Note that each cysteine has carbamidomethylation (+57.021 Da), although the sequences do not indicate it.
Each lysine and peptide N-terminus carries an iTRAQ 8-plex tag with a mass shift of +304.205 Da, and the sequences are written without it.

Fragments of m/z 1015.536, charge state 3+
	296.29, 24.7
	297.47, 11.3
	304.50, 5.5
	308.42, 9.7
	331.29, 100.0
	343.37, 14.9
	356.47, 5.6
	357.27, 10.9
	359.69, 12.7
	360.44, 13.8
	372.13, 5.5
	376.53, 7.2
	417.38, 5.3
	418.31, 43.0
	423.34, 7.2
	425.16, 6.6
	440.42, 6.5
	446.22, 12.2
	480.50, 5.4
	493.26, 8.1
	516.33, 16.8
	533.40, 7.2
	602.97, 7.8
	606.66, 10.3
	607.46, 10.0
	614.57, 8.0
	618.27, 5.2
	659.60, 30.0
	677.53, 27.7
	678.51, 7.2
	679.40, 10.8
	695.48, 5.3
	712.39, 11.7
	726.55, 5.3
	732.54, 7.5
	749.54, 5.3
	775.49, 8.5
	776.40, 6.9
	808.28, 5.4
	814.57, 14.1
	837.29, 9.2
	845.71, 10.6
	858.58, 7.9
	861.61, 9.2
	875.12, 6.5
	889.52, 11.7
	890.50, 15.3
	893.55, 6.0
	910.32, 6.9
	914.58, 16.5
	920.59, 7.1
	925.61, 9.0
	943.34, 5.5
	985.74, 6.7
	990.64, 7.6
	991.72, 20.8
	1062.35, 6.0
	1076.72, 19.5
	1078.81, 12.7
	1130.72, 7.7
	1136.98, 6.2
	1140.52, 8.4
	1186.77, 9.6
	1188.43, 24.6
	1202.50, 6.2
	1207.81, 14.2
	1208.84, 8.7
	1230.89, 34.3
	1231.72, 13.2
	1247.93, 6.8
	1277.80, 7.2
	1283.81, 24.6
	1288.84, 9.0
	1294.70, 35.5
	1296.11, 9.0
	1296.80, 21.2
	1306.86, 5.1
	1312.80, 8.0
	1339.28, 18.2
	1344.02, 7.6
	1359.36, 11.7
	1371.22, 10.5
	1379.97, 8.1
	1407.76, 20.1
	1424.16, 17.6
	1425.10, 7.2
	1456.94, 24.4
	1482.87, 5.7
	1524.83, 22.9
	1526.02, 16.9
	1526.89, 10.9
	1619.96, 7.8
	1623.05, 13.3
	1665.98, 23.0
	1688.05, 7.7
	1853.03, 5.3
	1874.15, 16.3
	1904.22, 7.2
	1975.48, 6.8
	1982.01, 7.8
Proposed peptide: ITSAPDM(+15.99)EEILTESESKLDGVR (prob. 99%)
Modified residues: oxidation on M7; Calculated monoisotopic mass: 3043.5845 Da; Bonds covered: 11 of 21; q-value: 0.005; Precursor neutral mass: 3043.586 Da
Labelled peaks:
m/z 331.29: y_3
m/z 418.31: b_1
m/z 446.22: y_4
m/z 659.60: b_4-H2O
m/z 677.53: b_4
m/z 678.51: b_4 13C
m/z 712.39: y_10^2
m/z 861.61: a_6
m/z 889.52: b_6
m/z 991.72: y_6
m/z 1078.81: y_7 or y_16^2
m/z 1207.81: y_8
m/z 1208.84: y_8 13C
m/z 1277.80: y_9-NH3
m/z 1294.70: b_9
m/z 1407.76: b_10
m/z 1524.83: y_11
m/z 1526.02: y_11 13C
m/z 1619.96: y_12-H2O

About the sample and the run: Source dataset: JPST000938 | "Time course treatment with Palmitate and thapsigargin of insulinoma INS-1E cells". The sample derives from Rattus rattus. Recorded for this sample: material: INS-1E insulinoma cells; strain: INS-1E. Digestion enzyme: trypsin. Acquired on LTQ Orbitrap Velos with CID. Expect fragment mass errors of up to 0.5 m/z.